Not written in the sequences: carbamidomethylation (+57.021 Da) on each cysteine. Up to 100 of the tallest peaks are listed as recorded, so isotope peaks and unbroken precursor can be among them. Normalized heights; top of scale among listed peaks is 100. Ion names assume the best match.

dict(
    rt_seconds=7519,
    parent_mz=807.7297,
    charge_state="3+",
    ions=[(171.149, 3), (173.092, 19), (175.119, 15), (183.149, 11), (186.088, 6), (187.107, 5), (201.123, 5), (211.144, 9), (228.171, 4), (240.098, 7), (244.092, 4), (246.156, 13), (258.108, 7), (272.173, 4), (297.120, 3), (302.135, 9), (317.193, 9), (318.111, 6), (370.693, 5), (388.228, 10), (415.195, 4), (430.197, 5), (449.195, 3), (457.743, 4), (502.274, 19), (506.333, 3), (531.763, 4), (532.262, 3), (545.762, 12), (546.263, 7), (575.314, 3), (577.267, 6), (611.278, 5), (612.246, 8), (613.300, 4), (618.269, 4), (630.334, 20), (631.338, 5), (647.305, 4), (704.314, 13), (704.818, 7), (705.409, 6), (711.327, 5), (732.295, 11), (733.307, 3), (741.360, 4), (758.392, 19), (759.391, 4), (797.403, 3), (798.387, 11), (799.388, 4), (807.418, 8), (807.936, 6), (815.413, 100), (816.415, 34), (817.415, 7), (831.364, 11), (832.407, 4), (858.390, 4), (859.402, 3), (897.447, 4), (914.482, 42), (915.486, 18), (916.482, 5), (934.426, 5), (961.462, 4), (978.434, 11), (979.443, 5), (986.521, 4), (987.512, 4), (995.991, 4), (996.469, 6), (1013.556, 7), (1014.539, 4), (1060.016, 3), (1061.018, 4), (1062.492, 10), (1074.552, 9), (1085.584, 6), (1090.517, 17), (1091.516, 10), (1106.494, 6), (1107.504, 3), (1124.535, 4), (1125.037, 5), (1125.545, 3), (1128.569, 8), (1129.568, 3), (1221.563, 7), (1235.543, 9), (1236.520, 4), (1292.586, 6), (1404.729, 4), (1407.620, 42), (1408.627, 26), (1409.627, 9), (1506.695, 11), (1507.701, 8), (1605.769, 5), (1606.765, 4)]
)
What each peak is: 175.119 y1+ +R | 575.314 y5+ | 987.512 y9+ | 1074.552 y10+ +S | 577.267 b4+ | 934.426 b7+ +EID | 1062.492 b8+ +Q | 1060.016 y18-NH3++ | 1124.535 y19-NH3++ | 1125.037 y19-NH3++ isotope | 1125.545 y19-NH3++ 2nd isotope
Potential peptides:
1) REQYEIDQWVSANQVTLEGR	very likely
Precursor mass error: -2.0 ppm | Intensity explained: 8% | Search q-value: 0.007 | Neutral mass: 2420.167 Da | Order taken from the database: R1-Y4, E5-D7, W9-V10, A12-V15, T16-G19

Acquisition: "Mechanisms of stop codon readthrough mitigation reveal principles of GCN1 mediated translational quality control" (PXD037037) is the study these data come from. The study covers Caenorhabditis elegans and Homo sapiens. Enzymatic digestion was performed using trypsin. Instrument used: Q Exactive HF. Fragmentation used: HCD.